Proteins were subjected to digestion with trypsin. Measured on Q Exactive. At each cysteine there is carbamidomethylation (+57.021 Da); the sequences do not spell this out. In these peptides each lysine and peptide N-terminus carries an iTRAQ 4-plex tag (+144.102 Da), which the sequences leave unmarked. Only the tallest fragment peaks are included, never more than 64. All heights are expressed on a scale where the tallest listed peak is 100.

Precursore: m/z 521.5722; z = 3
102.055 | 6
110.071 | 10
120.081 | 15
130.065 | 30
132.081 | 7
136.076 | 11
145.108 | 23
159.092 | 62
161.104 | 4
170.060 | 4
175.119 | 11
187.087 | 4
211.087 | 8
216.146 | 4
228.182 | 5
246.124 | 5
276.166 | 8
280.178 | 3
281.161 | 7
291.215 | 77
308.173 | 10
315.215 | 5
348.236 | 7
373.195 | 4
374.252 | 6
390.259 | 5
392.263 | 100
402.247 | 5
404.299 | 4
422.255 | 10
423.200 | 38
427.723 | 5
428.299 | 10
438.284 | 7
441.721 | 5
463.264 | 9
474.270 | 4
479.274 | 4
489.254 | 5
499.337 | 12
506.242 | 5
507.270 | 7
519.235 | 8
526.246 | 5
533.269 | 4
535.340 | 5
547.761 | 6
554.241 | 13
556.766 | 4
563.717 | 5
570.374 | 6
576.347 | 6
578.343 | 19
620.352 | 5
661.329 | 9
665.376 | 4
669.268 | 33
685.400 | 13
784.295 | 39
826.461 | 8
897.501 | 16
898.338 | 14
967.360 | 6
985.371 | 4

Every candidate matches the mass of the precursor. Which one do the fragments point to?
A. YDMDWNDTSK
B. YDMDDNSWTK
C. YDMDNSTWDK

YDMDDNSWTK, candidate B. Matches (b and y ions) = 5 for A, 11 for B and 5 for C.

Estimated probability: 0.99
Annotation: 136.08 imm(Y) | 145.11 intact tag | 159.09 imm(W) | 280.18 a1 | 281.16 y3-NH3++ | 291.22 y1 | 308.17 b1 | 374.25 y2-H2O | 392.26 y2 | 423.20 b2 | 526.25 a3 | 554.24 b3 | 578.34 y3 | 665.38 y4 | 669.27 b4 | 784.30 b5 | 898.34 b6 | 967.36 b7-H2O | 985.37 b7